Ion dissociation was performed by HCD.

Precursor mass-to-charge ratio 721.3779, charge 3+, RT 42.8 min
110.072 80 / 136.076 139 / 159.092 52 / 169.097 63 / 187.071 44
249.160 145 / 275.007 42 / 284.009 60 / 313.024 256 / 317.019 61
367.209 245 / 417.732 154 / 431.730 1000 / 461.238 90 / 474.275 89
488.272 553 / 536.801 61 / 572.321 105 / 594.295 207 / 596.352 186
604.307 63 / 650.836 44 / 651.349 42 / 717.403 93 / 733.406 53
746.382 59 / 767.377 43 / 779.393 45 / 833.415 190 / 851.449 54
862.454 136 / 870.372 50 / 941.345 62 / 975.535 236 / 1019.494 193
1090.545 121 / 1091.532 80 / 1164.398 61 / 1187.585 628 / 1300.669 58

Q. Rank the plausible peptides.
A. RTPLQHELPAWSERPPTF [99%]

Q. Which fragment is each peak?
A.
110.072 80 imm(H) / 136.076 139 ? / 159.092 52 imm(W) / 169.097 63 int(PA) / 187.071 44 ?
249.160 145 ? / 275.007 42 ? / 284.009 60 ? / 313.024 256 ? / 317.019 61 ?
367.209 245 b6++ / 417.732 154 ? / 431.730 1000 b7++ / 461.238 90 y4 / 474.275 89 ?
488.272 553 b8++ / 536.801 61 b9++ / 572.321 105 b10++ / 594.295 207 y10++ / 596.352 186 b5
604.307 63 ? / 650.836 44 y11++ / 651.349 42 ? / 717.403 93 ? / 733.406 53 b6
746.382 59 y6 / 767.377 43 ? / 779.393 45 ? / 833.415 190 y7 / 851.449 54 b14++
862.454 136 b7 / 870.372 50 ? / 941.345 62 ? / 975.535 236 b8 / 1019.494 193 y8
1090.545 121 ? / 1091.532 80 ? / 1164.398 61 ? / 1187.585 628 y10 / 1300.669 58 y11